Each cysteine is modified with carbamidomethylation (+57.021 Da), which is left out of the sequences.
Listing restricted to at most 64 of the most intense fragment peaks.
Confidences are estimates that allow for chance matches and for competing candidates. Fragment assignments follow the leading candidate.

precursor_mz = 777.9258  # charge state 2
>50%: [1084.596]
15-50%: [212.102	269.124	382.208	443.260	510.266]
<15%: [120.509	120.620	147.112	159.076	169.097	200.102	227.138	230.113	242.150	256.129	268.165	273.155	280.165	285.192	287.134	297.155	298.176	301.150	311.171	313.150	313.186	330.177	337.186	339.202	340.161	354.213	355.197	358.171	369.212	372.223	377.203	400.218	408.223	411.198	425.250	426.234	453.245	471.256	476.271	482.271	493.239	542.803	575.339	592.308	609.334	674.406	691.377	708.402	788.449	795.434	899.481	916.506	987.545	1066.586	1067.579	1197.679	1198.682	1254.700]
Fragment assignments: y1+ (147.112), b2+ (159.076), int. PA (169.097), int. AQ (200.102), b3-H2O+ (212.102), b3+ (230.113), int. AGL (242.150), int. GLP (268.165), a4+ (273.155), int. SAAG (287.134), int. PAQ (297.155), b4+ (301.150), int. NVV (313.186), a5+ (330.177), int. AGLP (339.202), b5-H2O+ (340.161), b5+ (358.171), y3+ (377.203), int. PAQN (411.198), a6+ (443.260), b6-H2O+ (453.245), b6+ (471.256), y4+ (476.271), int. PAQNV (510.266), y10++ (542.803), y5+ (575.339), int. PAQNVV (609.334), y6+ (674.406), y7+ (788.449), y8-NH3+ (899.481), y8+ (916.506), y9+ (987.545), y10-H2O+ (1066.586), y10-NH3+ (1067.579), y10+ (1084.596), y11+ (1197.679), y11+ iso1 (1198.682), y12+ (1254.700)
Plausible peptides: {"ASAAGLPAQNVVVSE[Methyl]K": 0.90}
Formula: C67H115N19O23
Error: -2.7 ppm
Explained intensity: 71%
Order not shown by the fragments: A1-S2, S14-E15

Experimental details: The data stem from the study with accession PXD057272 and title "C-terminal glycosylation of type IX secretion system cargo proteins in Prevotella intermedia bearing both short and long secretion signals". organism=Prevotella intermedia ATCC 25611 = DSM 20706. For digestion, trypsin was used. Fragmentation by HCD; spectra measured on Orbitrap Fusion Lumos.